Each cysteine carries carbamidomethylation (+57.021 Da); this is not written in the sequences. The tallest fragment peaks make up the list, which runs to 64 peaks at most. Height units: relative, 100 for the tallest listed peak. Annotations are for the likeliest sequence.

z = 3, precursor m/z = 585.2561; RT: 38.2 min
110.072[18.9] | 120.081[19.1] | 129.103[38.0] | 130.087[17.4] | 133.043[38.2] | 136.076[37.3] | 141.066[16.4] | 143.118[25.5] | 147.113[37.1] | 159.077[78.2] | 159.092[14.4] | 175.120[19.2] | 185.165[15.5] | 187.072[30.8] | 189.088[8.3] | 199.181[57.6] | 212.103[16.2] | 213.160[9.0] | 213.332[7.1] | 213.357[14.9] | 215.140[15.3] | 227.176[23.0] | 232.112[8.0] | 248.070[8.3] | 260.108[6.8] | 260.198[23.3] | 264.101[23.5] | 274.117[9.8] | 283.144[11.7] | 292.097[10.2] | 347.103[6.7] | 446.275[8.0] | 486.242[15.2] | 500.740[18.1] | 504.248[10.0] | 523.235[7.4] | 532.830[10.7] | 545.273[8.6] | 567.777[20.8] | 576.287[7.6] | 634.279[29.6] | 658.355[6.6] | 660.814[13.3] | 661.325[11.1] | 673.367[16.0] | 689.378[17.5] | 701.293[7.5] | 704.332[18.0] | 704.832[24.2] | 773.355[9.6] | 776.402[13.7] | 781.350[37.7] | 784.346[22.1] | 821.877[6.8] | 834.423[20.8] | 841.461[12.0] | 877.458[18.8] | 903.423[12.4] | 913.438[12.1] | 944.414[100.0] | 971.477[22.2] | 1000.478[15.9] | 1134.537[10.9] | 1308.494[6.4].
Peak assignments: 110.072 -> Imm-H, 129.103 -> y1-H2O, 130.087 -> y1-NH3, 133.043 -> Imm-C(cam), 136.076 -> Imm-Y, 147.113 -> y1, 159.077 -> a2, 159.092 -> Imm-W, 187.072 -> b2, 260.198 -> y2, 347.103 -> b3, 486.242 -> y8(2+), 523.235 -> y12(3+), 567.777 -> y9(2+), 660.814 -> y10(2+), 704.332 -> y11(2+), 704.832 -> y11(2+) M+1, 784.346 -> y12(2+), 834.423 -> y7, 971.477 -> y8, 1134.537 -> y9
Peptide matches: {"DACSWYHDQTTEIK": "99%"}
Mods: only the fixed ones
Elemental formula: C75H108N20O27S
Theoretical neutral mass: 1752.7413 Da
Precursor error: +2.9 ppm
Explained intensity: 42%
Protein: MAM and LDL-receptor class A domain-containing protein 1 (si:ch211-106h4.4, A0AC58HM55)
Residues: 216-229

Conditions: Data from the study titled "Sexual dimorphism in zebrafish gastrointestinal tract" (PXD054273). Taxonomy: Danio rerio. The sample: material: gastrointestinal tract. For digestion, trypsin was used. Instrument: Q Exactive HF (fragmentation by HCD).